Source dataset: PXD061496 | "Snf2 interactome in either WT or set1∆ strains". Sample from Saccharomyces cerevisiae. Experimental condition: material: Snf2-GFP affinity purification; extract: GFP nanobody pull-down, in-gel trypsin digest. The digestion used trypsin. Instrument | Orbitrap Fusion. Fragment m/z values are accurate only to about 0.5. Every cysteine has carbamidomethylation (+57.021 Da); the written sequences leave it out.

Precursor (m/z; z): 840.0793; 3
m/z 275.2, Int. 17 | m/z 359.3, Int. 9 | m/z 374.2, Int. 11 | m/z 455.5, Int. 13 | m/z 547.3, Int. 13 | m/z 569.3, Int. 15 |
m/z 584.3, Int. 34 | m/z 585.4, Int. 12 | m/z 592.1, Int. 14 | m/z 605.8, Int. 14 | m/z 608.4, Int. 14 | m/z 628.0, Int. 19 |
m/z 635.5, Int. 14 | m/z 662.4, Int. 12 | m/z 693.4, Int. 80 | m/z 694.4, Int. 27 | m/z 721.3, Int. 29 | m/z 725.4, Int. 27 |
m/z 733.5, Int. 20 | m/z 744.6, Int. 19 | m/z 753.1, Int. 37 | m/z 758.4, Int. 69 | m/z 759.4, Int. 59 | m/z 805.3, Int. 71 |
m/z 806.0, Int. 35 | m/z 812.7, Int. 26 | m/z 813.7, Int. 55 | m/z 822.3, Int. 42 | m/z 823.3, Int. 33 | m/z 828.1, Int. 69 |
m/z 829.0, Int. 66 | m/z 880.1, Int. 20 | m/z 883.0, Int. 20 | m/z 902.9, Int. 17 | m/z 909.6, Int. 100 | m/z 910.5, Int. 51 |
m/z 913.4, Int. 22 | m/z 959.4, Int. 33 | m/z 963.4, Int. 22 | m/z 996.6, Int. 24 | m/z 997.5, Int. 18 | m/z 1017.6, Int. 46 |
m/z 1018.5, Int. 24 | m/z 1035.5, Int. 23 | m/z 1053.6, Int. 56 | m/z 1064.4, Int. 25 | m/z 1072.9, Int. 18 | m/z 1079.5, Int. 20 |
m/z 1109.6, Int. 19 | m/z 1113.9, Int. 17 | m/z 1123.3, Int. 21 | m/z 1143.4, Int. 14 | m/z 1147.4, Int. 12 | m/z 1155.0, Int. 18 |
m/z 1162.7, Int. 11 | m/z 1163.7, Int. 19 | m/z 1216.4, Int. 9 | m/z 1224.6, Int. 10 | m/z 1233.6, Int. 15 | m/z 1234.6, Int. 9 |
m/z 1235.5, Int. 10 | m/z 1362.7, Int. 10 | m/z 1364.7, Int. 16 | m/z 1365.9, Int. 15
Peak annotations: nothing assigned
Putative peptide: no confident match
Observed mass: 2517.216 Da